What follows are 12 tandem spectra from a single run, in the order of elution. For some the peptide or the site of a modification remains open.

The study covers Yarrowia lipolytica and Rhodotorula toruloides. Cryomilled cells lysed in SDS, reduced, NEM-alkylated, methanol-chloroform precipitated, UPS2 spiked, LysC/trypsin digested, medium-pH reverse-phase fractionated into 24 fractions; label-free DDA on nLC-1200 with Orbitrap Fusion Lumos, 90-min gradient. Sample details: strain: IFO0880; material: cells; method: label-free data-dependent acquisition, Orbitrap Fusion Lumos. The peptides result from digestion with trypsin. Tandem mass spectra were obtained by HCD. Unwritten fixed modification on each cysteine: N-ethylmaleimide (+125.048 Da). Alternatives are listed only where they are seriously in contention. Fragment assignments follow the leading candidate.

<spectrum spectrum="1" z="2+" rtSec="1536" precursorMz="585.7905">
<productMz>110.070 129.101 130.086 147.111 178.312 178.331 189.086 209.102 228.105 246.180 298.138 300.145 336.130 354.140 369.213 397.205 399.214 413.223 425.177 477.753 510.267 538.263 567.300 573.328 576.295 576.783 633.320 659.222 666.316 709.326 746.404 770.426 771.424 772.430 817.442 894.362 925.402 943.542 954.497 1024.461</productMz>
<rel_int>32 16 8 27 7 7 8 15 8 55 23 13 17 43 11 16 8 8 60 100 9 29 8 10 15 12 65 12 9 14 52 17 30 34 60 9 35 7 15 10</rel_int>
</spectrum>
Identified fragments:
147.111: y(1)+
246.180: y(2)+
576.295: y(6)+
633.320: y(7)+
746.404: y(8)+
817.442: y(9)+
954.497: y(10)+
477.753: y(10)++
354.140: b(3)+
425.177: b(4)+
538.263: b(5)+
666.316: b(7)+
925.402: b(10)+
1024.461: b(11)+
129.101: y(1)-H2O+
130.086: y(1)-NH3+
336.130: b(3)-H2O+
189.086: a(2)+
510.267: a(5)+
576.783: precursor-H2O++
209.102: internal HA
110.070: imm(H)
Ranked matches:
  SEHAIGAGSDVK - confident, 99%
Chemical formula: C48H79N15O19 | Order not fixed by the main ion series: S1-E2, G8-D10

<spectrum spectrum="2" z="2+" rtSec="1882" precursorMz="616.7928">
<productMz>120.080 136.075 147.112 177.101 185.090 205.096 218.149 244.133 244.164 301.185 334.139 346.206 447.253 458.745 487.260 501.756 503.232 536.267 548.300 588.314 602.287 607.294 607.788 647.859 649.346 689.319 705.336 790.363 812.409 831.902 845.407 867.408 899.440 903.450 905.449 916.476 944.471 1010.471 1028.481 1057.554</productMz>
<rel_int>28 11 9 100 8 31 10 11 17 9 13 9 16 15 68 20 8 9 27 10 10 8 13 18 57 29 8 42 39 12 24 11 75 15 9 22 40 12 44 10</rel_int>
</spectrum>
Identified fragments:
147.112: y(1)+
218.149: y(2)+
346.206: y(3)+
447.253: y(4)+
548.300: y(5)+
649.346: y(6)+
812.409: y(7)+
899.440: y(8)+
1028.481: y(9)+
205.096: b(2)+
334.139: b(3)+
1010.471: y(9)-H2O+
177.101: a(2)+
607.788: precursor-H2O++
120.080: imm(F)
136.075: imm(Y)
Ranked matches:
  GFESYTTTQAK - confident, 99%
Chemical formula: C54H81N13O20 | Order not fixed by the main ion series: G1-F2

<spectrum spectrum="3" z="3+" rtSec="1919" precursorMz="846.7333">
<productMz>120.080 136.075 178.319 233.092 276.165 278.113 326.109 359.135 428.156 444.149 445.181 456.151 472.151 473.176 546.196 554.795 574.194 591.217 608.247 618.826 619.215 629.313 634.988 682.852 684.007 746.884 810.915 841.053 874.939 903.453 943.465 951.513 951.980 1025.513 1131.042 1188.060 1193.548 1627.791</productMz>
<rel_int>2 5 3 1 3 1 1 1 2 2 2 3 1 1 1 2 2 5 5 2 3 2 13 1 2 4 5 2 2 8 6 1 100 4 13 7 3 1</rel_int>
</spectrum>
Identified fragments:
276.165: y(2)+
554.795: y(9)++
618.826: y(10)++
682.852: y(11)++
746.884: y(12)++
810.915: y(13)++
874.939: y(14)++
903.453: y(15)++
951.980: y(16)++
1025.513: y(17)++
1131.042: y(20)++
1188.060: y(21)++
278.113: b(2)+
943.465: y(16)-NH3++
472.151: b(5)-NH3+
619.215: b(6)-NH3+
841.053: precursor-NH3+++
326.109: internal NN[Ammonia-loss]GG
359.135: internal N[Ammonia-loss]GGF
120.080: imm(F)
136.075: imm(Y)
Ranked matches:
  YNN[Ammonia-loss]GGFPGQQQQQRPPQQPETR - likely, 70%
  other - unlikely, 30%

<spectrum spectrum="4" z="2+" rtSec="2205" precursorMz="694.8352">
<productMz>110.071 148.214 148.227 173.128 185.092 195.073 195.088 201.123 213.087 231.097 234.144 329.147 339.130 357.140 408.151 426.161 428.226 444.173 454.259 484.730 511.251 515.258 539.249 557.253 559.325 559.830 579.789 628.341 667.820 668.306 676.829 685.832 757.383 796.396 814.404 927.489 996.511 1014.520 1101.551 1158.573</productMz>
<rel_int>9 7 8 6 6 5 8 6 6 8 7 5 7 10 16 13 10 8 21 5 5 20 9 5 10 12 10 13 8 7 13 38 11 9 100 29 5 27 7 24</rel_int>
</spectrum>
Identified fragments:
234.144: y(2)+
428.226: y(4)+
515.258: y(5)+
628.341: y(6)+
757.383: y(7)+
814.404: y(8)+
927.489: y(9)+
1014.520: y(10)+
1101.551: y(11)+
1158.573: y(12)+
579.789: y(12)++
231.097: b(2)+
796.396: y(8)-H2O+
996.511: y(10)-H2O+
213.087: b(2)-H2O+
357.140: b(4)-H2O+
444.173: b(5)-H2O+
557.253: b(6)-H2O+
685.832: precursor-H2O++
173.128: internal SI-CO
195.088: internal GH
201.123: internal SI
110.071: imm(H)
Ranked matches:
  ETGSSIGEISGHSK - confident, 99%
Chemical formula: C56H93N17O24 | Order not fixed by the main ion series: E1-T2, G11-H12, S13-K14

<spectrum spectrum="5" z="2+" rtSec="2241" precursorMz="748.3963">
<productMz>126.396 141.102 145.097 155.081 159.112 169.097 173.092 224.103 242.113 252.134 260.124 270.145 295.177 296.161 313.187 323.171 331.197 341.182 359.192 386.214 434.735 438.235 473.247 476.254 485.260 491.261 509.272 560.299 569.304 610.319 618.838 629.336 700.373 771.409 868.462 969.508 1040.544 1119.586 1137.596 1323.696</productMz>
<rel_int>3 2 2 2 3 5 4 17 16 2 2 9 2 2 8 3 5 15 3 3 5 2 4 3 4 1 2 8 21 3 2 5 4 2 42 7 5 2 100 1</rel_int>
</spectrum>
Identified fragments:
386.214: y(4)+
473.247: y(5)+
629.336: y(7)+
700.373: y(8)+
771.409: y(9)+
868.462: y(10)+
434.735: y(10)++
969.508: y(11)+
485.260: y(11)++
1040.544: y(12)+
1137.596: y(13)+
569.304: y(13)++
618.838: y(14)++
1323.696: y(15)+
173.092: b(2)+
260.124: b(3)+
359.192: b(4)+
476.254: y(11)-H2O++
1119.586: y(13)-H2O+
560.299: y(13)-H2O++
155.081: b(2)-H2O+
242.113: b(3)-H2O+
341.182: b(4)-H2O+
438.235: b(5)-H2O+
509.272: b(6)-H2O+
610.319: b(7)-H2O+
145.097: a(2)+
331.197: a(4)+
141.102: internal PA-CO
169.097: internal PA
252.134: internal PAT-H2O
270.145: internal PAT
Ranked matches:
  ATSVPATPAAGVSPGGR - confident, 99%
Chemical formula: C63H106N20O22 | Order not fixed by the main ion series: A1-T2, G11-V12, P14-R17

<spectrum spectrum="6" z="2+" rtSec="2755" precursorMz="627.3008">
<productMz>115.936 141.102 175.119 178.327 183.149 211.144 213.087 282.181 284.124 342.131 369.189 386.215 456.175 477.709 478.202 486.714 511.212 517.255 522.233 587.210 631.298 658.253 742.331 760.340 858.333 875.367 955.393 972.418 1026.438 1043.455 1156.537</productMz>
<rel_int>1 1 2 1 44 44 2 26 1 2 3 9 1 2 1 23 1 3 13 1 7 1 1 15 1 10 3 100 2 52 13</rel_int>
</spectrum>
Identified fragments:
175.119: y(1)+
386.215: y(3)+
517.255: y(4)+
631.298: y(5)+
760.340: y(6)+
875.367: y(7)+
972.418: y(8)+
486.714: y(8)++
1043.455: y(9)+
522.233: y(9)++
1156.537: y(10)+
211.144: b(2)+
282.181: b(3)+
369.189: y(3)-NH3+
742.331: y(6)-H2O+
858.333: y(7)-NH3+
955.393: y(8)-NH3+
477.709: y(8)-H2O++
478.202: y(8)-NH3++
1026.438: y(9)-NH3+
183.149: a(2)+
213.087: internal PD
284.124: internal APD
342.131: internal PDE
456.175: internal PDEN
587.210: internal PDENM
Ranked matches:
  PLAPDENMPNR - confident, 99%
Chemical formula: C52H84N16O18S | Order not fixed by the main ion series: P9-N10

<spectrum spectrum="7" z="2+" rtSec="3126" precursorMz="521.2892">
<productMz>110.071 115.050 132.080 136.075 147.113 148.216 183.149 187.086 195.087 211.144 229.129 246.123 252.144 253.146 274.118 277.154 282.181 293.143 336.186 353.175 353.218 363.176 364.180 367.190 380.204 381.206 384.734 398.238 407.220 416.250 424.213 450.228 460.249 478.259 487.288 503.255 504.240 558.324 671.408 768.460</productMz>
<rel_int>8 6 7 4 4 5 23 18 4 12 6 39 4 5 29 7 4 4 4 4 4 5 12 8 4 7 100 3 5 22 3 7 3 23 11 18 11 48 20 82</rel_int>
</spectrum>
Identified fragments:
147.113: y(1)+
416.250: y(4)+
487.288: y(5)+
558.324: y(6)+
671.408: y(7)+
768.460: y(8)+
384.734: y(8)++
274.118: b(2)+
398.238: y(4)-H2O+
246.123: a(2)+
183.149: internal PL-CO
211.144: internal PL
282.181: internal PLA
353.218: internal PLAA
Ranked matches:
  SWPLAAPTAK - confident, 99%
Chemical formula: C49H76N12O13 | Order not fixed by the main ion series: S1-W2, P7-A9

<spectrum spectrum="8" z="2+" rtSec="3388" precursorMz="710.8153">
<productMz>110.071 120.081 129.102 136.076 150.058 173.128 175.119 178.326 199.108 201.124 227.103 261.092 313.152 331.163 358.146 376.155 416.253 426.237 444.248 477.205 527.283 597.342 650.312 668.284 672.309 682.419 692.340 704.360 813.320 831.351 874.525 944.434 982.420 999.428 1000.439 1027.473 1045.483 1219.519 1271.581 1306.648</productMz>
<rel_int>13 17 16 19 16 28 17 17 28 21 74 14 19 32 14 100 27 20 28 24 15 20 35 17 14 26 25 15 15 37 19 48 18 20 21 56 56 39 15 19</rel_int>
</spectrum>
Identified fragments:
672.309: y(5)+
999.428: y(7)+
1219.519: y(9)+
201.124: b(2)+
129.102: y(1)-H2O+
982.420: y(7)-NH3+
173.128: a(2)+
136.076: imm(Y)
1000.439: y(7)+ M+1
Ranked matches:
  VTGYCVACPEK via the M+1 peak - possible, 40%
  other - possible, 60%

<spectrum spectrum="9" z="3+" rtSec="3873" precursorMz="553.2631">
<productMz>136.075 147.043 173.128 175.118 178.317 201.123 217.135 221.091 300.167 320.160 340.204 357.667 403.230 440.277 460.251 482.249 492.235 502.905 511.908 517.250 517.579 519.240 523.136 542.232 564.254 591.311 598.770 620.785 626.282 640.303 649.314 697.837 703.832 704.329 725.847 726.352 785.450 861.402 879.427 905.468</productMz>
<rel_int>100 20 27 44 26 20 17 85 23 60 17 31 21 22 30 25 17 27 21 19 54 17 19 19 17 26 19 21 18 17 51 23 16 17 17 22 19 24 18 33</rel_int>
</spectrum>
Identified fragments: nothing assigned
Ranked matches: no confident match

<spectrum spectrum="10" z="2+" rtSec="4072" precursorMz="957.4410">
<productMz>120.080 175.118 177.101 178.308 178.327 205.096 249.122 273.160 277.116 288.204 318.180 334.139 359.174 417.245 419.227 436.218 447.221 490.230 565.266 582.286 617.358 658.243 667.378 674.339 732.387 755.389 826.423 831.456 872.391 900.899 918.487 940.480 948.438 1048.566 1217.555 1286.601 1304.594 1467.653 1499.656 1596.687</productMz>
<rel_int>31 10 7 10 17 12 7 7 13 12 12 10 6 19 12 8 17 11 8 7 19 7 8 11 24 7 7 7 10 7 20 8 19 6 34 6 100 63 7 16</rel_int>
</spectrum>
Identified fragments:
175.118: y(1)+
288.204: y(2)+
417.245: y(3)+
617.358: y(5)+
732.387: y(6)+
831.456: y(7)+
918.487: y(8)+
1217.555: y(11)+
1304.594: y(12)+
1467.653: y(13)+
1596.687: y(14)+
872.391: y(15)++
900.899: y(16)++
318.180: b(3)+
447.221: b(4)+
419.227: a(4)+
948.438: precursor-H2O++
177.101: internal GF-CO
205.096: internal GF
249.122: internal FE-CO
277.116: internal FE
334.139: internal GFE
120.080: imm(F)
Ranked matches:
  LGFEYSD[Dehydrated]SDSVDTVELR - unlikely, 30%
  LGFEYSDSD[Dehydrated]SVDTVELR - unlikely, 30%
  LGFEYSDS[Dehydrated]DSVDTVELR - unlikely, 25%
The site of the modification is ambiguous.

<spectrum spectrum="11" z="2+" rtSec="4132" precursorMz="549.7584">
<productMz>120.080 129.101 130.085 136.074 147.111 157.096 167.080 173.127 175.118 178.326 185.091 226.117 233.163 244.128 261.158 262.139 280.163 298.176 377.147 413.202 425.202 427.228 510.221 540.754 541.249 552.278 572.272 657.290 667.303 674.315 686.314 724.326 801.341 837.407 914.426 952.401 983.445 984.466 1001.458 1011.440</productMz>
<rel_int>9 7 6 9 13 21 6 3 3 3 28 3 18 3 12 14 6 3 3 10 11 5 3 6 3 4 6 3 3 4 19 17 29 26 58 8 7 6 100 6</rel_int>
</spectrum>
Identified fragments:
147.111: y(1)+
262.139: y(2)+
425.202: y(3)+
572.272: y(4)+
686.314: y(5)+
801.341: y(6)+
914.426: y(7)+
1001.458: y(8)+
185.091: b(2)+
298.176: b(3)+
413.202: b(4)+
674.315: b(6)+
952.401: b(8)+
129.101: y(1)-H2O+
130.085: y(1)-NH3+
244.128: y(2)-H2O+
983.445: y(8)-H2O+
167.080: b(2)-H2O+
280.163: b(3)-H2O+
510.221: b(5)-NH3+
657.290: b(6)-NH3+
157.096: a(2)+
540.754: precursor-H2O++
541.249: precursor-NH3++
377.147: internal DNF
120.080: imm(F)
136.074: imm(Y)
Ranked matches:
  PSLDNFYDK - confident, 99%
Chemical formula: C50H71N11O17 | Order not fixed by the main ion series: none

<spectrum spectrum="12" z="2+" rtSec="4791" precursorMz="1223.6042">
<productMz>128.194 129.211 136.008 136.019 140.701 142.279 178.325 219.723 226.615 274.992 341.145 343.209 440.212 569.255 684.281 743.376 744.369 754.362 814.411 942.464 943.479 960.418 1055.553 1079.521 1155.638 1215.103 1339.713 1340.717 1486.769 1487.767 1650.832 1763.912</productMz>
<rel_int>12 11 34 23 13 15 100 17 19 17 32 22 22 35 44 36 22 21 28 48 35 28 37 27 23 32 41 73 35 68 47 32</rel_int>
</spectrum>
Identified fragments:
343.209: y(3)+
743.376: y(8)+
814.411: y(9)+
942.464: y(10)+
1055.553: y(11)+
1339.713: y(14)+
1486.769: y(15)+
341.145: b(3)+
440.212: b(4)+
569.255: b(5)+
684.281: b(6)+
960.418: b(8)+
Ranked matches:
  PDQVEDLYFGQVLQAGAGQSPAR - confident, 99%
Chemical formula: C107H164N30O36 | Order not fixed by the main ion series: P1-Q3, L7-Y8, G10-V12, G16-S20, P21-R23